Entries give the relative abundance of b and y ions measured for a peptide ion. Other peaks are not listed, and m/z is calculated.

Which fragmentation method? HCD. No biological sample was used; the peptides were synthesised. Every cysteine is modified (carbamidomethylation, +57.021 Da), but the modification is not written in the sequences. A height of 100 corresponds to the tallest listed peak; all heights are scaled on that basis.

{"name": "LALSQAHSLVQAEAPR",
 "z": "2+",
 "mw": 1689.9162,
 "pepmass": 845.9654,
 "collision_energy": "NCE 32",
 "ms2": {"175.119": [12.0, "y1"],"185.128": [37.0, "b2"],"272.172": [24.0, "y2"],"298.213": [13.0, "b3"],"343.209": [39.0, "y3"],"385.245": [11.0, "b4"],"472.251": [14.0, "y4"],"513.303": [5.0, "b5"],"543.289": [19.0, "y5"],"554.299": [24.0, "y10^2"],"584.340": [16.0, "b6"],"589.817": [7.0, "y11^2"],"653.847": [7.0, "y12^2"],"671.347": [35.0, "y6"],"697.363": [40.0, "y13^2"],"721.399": [20.0, "b7"],"753.905": [28.0, "y14^2"],"770.416": [35.0, "y7"],"789.423": [12.0, "y15^2"],"808.431": [16.0, "b8"],"883.500": [36.0, "y8"],"921.515": [9.0, "b9"],"970.532": [100.0, "y9"],"1020.584": [13.0, "b10"],"1107.591": [97.0, "y10"],"1148.642": [4.0, "b11"],"1178.628": [55.0, "y11"],"1219.679": [4.0, "b12"],"1306.686": [19.0, "y12"],"1348.722": [10.0, "b13"],"1393.718": [23.0, "y13"],"1419.759": [4.0, "b14"]}}

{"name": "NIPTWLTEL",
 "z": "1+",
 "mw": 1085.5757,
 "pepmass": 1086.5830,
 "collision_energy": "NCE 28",
 "ms2": {"228.134": [9.0, "b2"],"325.187": [2.0, "b3"],"362.192": [6.0, "y3"],"426.235": [3.0, "b4"],"475.276": [2.0, "y4"],"612.314": [25.0, "b5"],"661.356": [12.0, "y5"],"725.398": [27.0, "b6"],"762.403": [1.0, "y6"],"826.446": [11.0, "b7"],"859.456": [100.0, "y7"],"955.488": [10.0, "b8"],"972.540": [3.0, "y8"]}}

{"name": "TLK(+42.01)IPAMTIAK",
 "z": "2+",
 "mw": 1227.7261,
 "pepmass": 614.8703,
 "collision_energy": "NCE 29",
 "ms2": {"147.113": [1.0, "y1"],"215.139": [9.0, "b2"],"218.150": [2.0, "y2"],"331.234": [1.0, "y3"],"366.210": [2.0, "y7^2"],"385.245": [47.0, "b3"],"432.282": [3.0, "y4"],"498.329": [6.0, "b4"],"507.804": [4.0, "y9^2"],"563.322": [2.0, "y5"],"564.346": [2.0, "y10^2"],"634.359": [1.0, "y6"],"731.412": [100.0, "y7"],"844.496": [30.0, "y8"],"1014.602": [25.0, "y9"]}}